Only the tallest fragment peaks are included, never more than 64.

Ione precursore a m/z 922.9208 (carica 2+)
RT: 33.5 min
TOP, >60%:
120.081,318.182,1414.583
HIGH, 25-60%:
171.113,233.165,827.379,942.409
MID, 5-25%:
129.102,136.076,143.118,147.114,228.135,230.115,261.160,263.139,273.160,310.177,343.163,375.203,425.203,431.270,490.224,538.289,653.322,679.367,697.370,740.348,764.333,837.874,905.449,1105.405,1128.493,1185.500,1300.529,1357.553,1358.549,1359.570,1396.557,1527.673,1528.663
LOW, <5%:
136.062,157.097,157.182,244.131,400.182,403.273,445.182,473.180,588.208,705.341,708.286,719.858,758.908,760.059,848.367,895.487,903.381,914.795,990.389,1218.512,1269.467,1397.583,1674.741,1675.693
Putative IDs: {"AVFIGGDGWDSSDLDYK": 0.99}
Chemical formula: C83H117N19O29
Calculated mass: 1843.8265 Da
Explained intensity: 81%
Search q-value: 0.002
Protein: Amino acid/amide ABC transporter substrate-binding protein, HAAT family (SAMN02745219_00937, A0A1M6DJ32)
Neutral mass: 1843.827 Da
Residues whose order the peaks leave open: A1-V2
Interpreted peaks: Imm-F (120.081) | y1-H2O (129.102) | Imm-Y (136.076) | a2 (143.118) | y1 (147.114) | b2 (171.113) | internal IGG (228.135) | internal FI-CO (233.165) | internal FI (261.160) | y2 (310.177) | b3 (318.182) | internal IGGD (343.163) | internal FIGG (375.203) | a4 (403.273) | y3 (425.203) | b4 (431.270) | y4 (538.289) | y5 (653.322) | y6 (740.348) | y14 2+ (764.333) | y7 (827.379) | y15 2+ (837.874) | y8 (942.409) | y9 (1128.493) | y10 (1185.500) | y11 (1300.529) | y12 (1357.553) | y12 iso1 (1358.549) | y13-H2O (1396.557) | y13 (1414.583) | y14 (1527.673) | y14 iso1 (1528.663) | y15 (1674.741)

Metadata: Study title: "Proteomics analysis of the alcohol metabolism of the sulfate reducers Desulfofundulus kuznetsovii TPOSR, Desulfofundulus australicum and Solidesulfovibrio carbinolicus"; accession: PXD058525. Conditions of this sample: organism: Desulfofundulus kuznetsovii; strain: TPOSR; material: cells; genotype: wild type; treatment: electron donor: lactate (control); dose: 20 mM; time: mid-exponential phase; setting: 55 °C. Digest: trypsin. The spectra come from Orbitrap Exploris 480, and fragmentation was by HCD.